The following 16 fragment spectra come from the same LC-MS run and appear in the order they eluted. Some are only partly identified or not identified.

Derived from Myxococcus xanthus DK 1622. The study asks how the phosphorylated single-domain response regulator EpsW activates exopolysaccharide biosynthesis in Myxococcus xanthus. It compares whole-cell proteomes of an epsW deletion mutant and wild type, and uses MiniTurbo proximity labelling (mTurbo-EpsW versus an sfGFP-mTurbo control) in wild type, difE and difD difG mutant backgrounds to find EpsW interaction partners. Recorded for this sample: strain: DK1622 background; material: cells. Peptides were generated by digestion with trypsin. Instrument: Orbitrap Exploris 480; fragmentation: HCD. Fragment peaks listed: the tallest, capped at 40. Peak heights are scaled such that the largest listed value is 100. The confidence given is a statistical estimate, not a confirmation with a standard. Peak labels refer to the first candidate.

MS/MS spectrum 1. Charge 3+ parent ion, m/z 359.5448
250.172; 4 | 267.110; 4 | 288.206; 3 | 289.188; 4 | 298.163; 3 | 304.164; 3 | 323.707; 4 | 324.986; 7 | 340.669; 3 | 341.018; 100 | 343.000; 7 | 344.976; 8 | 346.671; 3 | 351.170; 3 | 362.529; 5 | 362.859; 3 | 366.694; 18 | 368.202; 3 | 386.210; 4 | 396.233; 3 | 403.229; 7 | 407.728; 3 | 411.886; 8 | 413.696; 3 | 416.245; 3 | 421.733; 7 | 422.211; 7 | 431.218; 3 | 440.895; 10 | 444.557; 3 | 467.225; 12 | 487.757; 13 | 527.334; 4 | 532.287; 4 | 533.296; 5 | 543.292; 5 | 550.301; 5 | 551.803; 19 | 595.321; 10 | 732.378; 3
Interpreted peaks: 289.188 y_3 +AAK, 403.229 y_4 +N, 550.301 y_5 +F, 527.334 b_4, 386.210 y_4-NH3, 421.733 b_7-NH3++
Interpretation: RKLEFNAAK
Chance of being right: 60%
Observed mass: 1075.613 Da

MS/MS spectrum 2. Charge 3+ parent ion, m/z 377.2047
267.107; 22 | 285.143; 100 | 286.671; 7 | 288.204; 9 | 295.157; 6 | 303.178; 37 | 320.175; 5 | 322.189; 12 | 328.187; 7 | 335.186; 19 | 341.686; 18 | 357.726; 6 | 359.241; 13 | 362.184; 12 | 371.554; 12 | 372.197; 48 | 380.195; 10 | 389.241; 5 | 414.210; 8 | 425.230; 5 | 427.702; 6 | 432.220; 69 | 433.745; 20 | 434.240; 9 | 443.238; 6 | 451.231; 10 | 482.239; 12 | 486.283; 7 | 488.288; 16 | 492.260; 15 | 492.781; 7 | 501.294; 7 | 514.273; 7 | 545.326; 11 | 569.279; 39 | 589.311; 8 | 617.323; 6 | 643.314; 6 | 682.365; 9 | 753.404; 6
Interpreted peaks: -
Interpretation: unassigned
Observed mass: 1128.592 Da
Part of the spectrum fits: EHIAIHEAGR (3+, m/z 378.20): 267.107 b_2, 303.178 y_3, 380.195 b_3, 432.220 y_4, 451.231 b_4, 569.279 y_5, 682.365 y_6, 753.404 y_7

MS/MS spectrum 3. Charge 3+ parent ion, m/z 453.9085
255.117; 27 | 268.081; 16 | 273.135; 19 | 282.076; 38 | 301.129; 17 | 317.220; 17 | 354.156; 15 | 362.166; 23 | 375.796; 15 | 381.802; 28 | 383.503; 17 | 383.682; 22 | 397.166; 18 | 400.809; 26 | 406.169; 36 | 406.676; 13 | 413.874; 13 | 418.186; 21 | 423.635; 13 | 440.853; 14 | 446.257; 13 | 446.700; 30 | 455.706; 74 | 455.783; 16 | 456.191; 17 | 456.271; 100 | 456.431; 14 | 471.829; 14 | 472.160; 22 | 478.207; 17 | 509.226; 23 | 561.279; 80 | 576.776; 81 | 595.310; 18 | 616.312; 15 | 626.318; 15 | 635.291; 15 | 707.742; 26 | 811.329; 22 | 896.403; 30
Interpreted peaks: -
Interpretation: no peptide assigned
Observed mass: 1358.704 Da

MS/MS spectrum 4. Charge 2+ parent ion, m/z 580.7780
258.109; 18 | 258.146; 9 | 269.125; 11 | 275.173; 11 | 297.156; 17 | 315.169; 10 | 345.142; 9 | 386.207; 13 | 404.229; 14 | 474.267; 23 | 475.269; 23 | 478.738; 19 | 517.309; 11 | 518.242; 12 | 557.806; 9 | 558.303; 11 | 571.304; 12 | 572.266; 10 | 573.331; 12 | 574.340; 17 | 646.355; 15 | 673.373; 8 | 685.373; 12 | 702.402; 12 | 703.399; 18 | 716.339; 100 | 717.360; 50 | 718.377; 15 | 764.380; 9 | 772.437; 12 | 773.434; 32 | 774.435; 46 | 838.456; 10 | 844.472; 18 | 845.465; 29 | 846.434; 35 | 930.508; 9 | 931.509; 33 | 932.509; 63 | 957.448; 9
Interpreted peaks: 404.229 y_3 +TQR, 517.309 y_4 +L, 646.355 y_5 +E, 846.434 y_7 +EA, 386.207 y_3-H2O, 315.169 y_5-NH3++, 957.448 y_8-NH3, 478.738 y_8-H2O++, 572.266 precursor-NH3++
Interpretation: DAQEAELTQR
Chance of being right: 75%
Observed mass: 1159.541 Da

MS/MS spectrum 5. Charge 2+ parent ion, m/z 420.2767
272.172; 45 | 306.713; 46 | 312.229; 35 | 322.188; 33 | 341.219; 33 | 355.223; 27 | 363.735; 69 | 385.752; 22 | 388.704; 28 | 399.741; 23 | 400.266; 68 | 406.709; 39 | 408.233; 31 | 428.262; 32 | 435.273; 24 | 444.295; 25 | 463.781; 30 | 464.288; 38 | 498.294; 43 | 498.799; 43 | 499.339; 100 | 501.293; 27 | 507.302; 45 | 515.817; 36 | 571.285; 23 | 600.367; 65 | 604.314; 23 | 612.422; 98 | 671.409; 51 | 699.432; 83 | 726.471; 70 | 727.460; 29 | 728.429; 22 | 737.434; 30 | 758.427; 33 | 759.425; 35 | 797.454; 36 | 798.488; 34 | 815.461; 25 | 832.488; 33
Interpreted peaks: 272.172 y_2 +PR, 400.266 y_3 +K, 499.339 y_4 +V, 612.422 y_5 +L, 306.713 y_5++, 726.471 y_6 +N, 363.735 y_6++, 341.219 b_3 +INL, 355.223 y_6-NH3++
Interpretation: INLVKPR
Chance of being right: 85%
Modified residues: none | Mass error: -0.0 ppm | Matched intensity: 34% | Observed mass: 838.539 Da

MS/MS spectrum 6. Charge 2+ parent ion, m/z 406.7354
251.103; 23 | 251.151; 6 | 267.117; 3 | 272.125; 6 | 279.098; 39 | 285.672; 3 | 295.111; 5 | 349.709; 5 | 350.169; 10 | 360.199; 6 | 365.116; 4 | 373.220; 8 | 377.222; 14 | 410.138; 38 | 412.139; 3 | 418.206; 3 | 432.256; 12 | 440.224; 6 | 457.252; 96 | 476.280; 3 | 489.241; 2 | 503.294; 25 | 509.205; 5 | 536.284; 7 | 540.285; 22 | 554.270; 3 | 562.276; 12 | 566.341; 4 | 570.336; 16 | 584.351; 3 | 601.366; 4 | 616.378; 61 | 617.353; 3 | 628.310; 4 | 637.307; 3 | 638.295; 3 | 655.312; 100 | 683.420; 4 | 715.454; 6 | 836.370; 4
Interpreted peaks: 360.199 y_3 +NAR, 457.252 y_4 +P, 570.336 y_5 +I, 285.672 y_5++, 683.420 y_6 +L, 440.224 y_4-NH3
Interpretation: ELIPNAR
Chance of being right: 80%
Observed mass: 811.456 Da

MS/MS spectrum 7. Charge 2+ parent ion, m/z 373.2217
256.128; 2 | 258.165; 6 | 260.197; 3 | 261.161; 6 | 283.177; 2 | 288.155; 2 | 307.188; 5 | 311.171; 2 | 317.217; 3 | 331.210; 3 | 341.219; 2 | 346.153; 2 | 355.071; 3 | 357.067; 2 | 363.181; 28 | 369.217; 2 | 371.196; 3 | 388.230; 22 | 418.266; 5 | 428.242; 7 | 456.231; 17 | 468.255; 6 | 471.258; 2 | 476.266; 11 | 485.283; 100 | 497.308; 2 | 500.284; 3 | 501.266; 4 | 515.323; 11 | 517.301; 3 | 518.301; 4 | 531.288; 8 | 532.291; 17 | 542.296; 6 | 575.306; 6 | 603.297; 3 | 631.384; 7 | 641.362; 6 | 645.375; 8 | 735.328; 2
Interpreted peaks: 331.210 y_3 +GVR, 388.230 y_4 +G, 485.283 y_5 +P, 261.161 b_2 +FI, 371.196 y_4-NH3, 468.255 y_5-NH3, 311.171 internal PGGV
Interpretation: FIPGGVR
Chance of being right: 40%
Observed mass: 744.429 Da
Probable co-eluting peptide: GLKENVIMGR (3+, m/z 372.88): 363.181 y_3, 476.266 y_4, 542.296 b_5, 641.362 b_6

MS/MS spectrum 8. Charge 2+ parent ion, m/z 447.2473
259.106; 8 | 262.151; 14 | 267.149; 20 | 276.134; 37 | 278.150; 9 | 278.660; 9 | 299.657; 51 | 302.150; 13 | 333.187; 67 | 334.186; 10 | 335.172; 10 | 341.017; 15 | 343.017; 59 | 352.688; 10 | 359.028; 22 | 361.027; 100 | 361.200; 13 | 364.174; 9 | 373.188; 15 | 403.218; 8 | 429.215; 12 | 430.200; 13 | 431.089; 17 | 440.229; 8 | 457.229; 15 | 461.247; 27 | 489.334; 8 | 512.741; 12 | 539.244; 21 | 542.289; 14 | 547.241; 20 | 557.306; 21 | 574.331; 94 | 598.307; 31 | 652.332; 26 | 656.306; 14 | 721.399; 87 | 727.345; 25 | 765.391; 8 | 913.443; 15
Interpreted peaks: 262.151 y_2 +SR, 333.187 y_3 +A, 574.331 y_5 +QI, 721.399 y_6 +F, 361.200 y_6++, 557.306 y_5-NH3, 278.660 y_5-H2O++, 352.688 y_6-NH3++, 403.218 y_7-NH3++, 302.150 b_3-H2O
Interpretation: ATFQIASR
Chance of being right: 70%
Observed mass: 892.480 Da

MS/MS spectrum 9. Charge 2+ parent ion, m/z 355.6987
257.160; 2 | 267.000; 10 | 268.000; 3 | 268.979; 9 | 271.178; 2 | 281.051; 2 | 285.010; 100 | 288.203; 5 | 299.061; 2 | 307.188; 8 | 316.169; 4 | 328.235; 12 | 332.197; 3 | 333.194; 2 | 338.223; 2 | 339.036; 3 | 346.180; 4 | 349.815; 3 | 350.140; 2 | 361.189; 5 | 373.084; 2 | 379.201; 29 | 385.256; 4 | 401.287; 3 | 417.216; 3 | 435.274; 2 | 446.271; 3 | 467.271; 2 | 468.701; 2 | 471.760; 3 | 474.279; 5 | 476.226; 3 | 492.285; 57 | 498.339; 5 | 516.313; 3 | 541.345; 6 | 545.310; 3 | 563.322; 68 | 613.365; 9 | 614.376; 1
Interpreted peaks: -
Interpretation: no confident match
Observed mass: 709.383 Da

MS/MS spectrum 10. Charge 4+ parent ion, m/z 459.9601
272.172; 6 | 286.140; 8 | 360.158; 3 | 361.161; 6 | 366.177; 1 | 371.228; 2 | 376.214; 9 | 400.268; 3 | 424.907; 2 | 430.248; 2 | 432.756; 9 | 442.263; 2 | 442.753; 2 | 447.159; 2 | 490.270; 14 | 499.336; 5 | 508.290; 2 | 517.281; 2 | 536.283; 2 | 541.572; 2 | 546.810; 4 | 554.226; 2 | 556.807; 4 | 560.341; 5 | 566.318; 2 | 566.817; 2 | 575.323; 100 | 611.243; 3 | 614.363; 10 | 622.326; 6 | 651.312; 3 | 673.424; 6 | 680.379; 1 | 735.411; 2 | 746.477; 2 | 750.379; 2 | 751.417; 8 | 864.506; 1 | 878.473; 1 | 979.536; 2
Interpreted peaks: -
Interpretation: no peptide assigned
Observed mass: 1835.811 Da
Part of the spectrum fits: DIGIDLHDVKPR (3+, m/z 459.92): 272.172 y_2, 286.140 b_3, 400.268 y_3, 499.336 y_4, 614.363 y_5, 751.417 y_6, 864.506 y_7, 979.536 y_8

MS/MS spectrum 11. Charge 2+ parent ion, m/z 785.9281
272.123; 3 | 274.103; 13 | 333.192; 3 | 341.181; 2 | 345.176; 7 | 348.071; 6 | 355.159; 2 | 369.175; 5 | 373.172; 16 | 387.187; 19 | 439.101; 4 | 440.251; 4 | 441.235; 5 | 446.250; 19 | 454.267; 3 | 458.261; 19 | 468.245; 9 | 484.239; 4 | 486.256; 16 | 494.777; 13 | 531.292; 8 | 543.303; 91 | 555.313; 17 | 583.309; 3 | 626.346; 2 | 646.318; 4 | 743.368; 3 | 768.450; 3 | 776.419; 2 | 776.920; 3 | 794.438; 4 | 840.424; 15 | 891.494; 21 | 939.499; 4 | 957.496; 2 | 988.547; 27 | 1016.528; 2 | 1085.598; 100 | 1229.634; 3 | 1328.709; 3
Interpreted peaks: -
Interpretation: unknown
Observed mass: 1569.842 Da

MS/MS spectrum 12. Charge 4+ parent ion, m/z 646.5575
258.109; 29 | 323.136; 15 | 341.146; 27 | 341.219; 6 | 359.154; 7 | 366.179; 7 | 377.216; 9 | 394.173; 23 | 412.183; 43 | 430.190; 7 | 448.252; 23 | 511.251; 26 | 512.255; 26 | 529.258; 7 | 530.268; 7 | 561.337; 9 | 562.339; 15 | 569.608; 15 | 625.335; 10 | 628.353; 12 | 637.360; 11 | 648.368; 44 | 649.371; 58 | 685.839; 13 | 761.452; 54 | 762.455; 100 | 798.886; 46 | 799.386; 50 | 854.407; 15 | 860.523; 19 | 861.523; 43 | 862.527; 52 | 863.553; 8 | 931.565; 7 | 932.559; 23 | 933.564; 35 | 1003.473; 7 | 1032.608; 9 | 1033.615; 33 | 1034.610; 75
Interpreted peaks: -
Interpretation: unknown
Observed mass: 2582.201 Da
Part of the spectrum fits: EQTAVLSIATTR (2+, m/z 645.36): 258.109 b_2, 359.154 b_3, 377.216 y_3, 430.190 b_4, 448.252 y_4, 529.258 b_5, 561.337 y_5, 648.368 y_6, 761.452 y_7, 860.523 y_8, 1032.608 y_10

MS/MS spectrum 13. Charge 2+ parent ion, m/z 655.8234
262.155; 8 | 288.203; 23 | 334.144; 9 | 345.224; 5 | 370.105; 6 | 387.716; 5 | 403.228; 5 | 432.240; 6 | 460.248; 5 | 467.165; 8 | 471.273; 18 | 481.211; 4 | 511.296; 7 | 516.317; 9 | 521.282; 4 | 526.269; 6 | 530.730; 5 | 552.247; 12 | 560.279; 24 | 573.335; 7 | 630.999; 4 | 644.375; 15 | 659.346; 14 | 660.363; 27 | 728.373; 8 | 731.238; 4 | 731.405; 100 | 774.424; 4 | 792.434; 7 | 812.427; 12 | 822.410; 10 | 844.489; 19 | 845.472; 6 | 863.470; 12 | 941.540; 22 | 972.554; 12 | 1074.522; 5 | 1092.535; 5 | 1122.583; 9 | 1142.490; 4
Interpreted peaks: -
Interpretation: not identified
Observed mass: 1309.632 Da
Part of the spectrum fits: GHVQVLSAAMGALASIDAVR (3+, m/z 656.02): 345.224 y_3, 460.248 y_4, 521.282 b_5, 573.335 y_5, 660.363 y_6, 731.405 y_7, 792.434 b_8, 844.489 y_8, 863.470 b_9

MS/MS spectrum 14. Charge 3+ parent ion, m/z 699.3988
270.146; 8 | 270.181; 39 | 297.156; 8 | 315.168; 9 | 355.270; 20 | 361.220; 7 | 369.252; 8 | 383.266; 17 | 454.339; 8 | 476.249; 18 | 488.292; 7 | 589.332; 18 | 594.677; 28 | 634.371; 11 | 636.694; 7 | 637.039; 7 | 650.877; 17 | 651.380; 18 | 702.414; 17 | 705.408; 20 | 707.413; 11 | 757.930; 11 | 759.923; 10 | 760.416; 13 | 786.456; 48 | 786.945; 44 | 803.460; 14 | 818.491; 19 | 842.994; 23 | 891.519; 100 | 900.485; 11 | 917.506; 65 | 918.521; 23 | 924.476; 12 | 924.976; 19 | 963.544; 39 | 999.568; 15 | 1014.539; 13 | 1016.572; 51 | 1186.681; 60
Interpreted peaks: -
Interpretation: none found
Observed mass: 2095.175 Da
Part of the spectrum fits: LVGLVNTLLDVSR (2+, m/z 699.92): 270.181 b_3, 361.220 y_3, 383.266 b_4, 476.249 y_4, 589.332 y_5, 702.414 y_6, 803.460 y_7, 917.506 y_8, 1016.572 y_9, 1186.681 y_11

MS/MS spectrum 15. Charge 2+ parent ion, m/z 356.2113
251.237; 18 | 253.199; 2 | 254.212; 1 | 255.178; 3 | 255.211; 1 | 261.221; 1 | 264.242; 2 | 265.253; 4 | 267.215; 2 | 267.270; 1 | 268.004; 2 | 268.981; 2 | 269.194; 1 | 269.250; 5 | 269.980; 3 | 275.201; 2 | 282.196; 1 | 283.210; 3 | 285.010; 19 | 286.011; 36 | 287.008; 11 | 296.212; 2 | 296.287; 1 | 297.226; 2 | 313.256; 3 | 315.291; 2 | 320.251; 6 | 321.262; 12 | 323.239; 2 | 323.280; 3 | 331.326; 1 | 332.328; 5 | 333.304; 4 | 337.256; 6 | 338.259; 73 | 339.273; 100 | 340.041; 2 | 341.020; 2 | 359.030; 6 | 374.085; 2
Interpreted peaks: -
Interpretation: unassigned
Observed mass: 710.408 Da

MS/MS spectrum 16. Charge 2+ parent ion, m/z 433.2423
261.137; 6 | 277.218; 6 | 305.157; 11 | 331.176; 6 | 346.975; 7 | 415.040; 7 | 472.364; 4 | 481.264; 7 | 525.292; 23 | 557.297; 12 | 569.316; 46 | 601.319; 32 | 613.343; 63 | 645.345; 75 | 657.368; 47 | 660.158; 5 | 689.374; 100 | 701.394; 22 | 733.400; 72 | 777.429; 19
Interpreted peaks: -
Interpretation: no reliable match
Observed mass: 864.470 Da